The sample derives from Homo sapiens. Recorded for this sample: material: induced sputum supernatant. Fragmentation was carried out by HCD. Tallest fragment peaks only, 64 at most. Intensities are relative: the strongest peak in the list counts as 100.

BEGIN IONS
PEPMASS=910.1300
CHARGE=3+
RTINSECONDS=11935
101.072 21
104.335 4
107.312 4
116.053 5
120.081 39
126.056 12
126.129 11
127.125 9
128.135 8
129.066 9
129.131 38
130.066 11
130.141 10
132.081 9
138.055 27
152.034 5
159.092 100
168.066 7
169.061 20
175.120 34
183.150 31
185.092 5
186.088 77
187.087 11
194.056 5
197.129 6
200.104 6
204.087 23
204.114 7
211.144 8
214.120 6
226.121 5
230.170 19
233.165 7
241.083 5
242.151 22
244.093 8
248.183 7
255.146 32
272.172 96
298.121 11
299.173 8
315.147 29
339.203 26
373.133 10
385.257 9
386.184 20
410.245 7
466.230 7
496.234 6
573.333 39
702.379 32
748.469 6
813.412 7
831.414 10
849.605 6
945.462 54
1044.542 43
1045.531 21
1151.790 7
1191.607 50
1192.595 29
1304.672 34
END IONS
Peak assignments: {"175.120": "y1", "272.172": "y2", "385.257": "y3", "573.333": "y5", "702.379": "y6", "831.414": "y7", "945.462": "y8", "1044.542": "y9", "1191.607": "y10", "1304.672": "y11", "186.088": "b2", "299.173": "b3", "255.146": "y2-17", "813.412": "y7-18", "169.061": "b2-17", "183.150": "int. PI-28", "185.092": "int. SP", "200.104": "int. QA", "211.144": "int. PI", "214.120": "int. VN", "242.151": "int. QL", "244.093": "int. NE", "315.147": "int. WQ", "339.203": "int. PIQ", "373.133": "int. NEE", "386.184": "int. QAW", "101.072": "immonium Q", "120.081": "immonium F", "159.092": "immonium W"}
Best match: GQLQEGSPIQAWQLFVNEESTIPR isolated at M+1 (85%)
PTMs: none; Molecular formula: C121H187N33O39; Theoretical neutral mass: 2726.3664 Da; Protein match: Polymeric immunoglobulin receptor (PIGR, P01833); Observed mass: 2727.368 Da (M+1 peak)